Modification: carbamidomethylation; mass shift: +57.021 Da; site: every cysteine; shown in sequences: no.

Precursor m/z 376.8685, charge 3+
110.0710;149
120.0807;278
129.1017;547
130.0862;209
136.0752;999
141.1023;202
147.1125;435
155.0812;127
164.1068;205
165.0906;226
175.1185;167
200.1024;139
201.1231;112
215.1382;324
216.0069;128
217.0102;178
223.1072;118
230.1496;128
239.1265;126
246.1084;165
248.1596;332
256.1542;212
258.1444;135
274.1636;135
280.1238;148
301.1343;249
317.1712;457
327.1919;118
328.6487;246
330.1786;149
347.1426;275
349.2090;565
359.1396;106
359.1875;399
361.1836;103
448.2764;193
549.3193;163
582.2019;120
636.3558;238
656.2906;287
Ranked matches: {"K(+114.04)SYSTVTTK": "firm"}
PTMs: a diglycine remnant of ubiquitin on K1
Molecular formula: C48H81N13O18
Matched intensity: 41%
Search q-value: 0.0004
Protein match: Titin (Ttn, A2ASS6)
Neutral mass: 1127.584 Da
Ion assignments:
129.10: y1-H2O
130.09: y1-NH3
136.08: imm(Y)
147.11: y1
230.15: y2-H2O
248.16: y2
330.18: b2
349.21: y3
448.28: y4
549.32: y5
636.36: y6

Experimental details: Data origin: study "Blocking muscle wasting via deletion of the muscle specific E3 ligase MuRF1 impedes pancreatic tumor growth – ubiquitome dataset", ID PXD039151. The sample comes from Mus musculus. The sample: material: tibialis anterior muscle (pooled); extract: diGly (K-ε-GG) ubiquitin remnant peptide enrichment. The protease used was trypsin. Tandem mass spectra were obtained on Orbitrap Fusion Lumos by means of HCD fragmentation.